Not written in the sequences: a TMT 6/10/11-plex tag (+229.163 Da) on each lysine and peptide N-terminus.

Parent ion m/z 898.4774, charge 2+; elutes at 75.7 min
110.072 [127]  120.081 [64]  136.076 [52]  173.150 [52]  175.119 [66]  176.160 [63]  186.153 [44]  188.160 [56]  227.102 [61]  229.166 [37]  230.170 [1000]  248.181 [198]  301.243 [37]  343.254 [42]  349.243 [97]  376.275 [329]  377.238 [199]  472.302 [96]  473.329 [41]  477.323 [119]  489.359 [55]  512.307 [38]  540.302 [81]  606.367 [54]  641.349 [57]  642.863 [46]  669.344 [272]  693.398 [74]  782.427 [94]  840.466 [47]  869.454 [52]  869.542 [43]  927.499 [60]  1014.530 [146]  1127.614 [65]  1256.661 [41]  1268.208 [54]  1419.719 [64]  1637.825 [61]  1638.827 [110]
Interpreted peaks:
ion	m/z
y1 +K	376.275
y2 +T	477.323
y3 +E	606.367
y4 +S	693.398
y5 +F	840.466
y6 +S	927.499
y7 +S	1014.530
y8 +I	1127.614
y9 +E	1256.661
y10 +Y	1419.719
b1 +F	377.238
b2 +Y	540.302
b3 +E	669.344
b4 +I	782.427
b5 +S	869.454
a1	349.243
a2	512.307
a3	641.349
immonium F	120.081
immonium Y	136.076
tag ion	230.170
Likeliest peptide: FYEISSFSETK
P(correct): 99%
Elemental formula: C78[13C]8H128N14[15N]2O25 | Theoretical neutral mass: 1794.9446 Da | Bonds covered: 10 of 10 | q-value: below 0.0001

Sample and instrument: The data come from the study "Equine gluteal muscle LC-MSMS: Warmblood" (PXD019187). In terms of species, the sample is from Equus caballus. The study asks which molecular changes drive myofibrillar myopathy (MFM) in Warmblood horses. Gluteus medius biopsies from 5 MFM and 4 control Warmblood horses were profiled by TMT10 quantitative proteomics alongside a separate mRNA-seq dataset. Sample details: strain: Warmblood; material: gluteus medius muscle; mixed groups: myofibrillar myopathy and control horses in one TMT10 set; extract: RIPA buffer protein extract, tryptic peptides. Protease for the digest: trypsin. Instrument of acquisition: Q Exactive HF.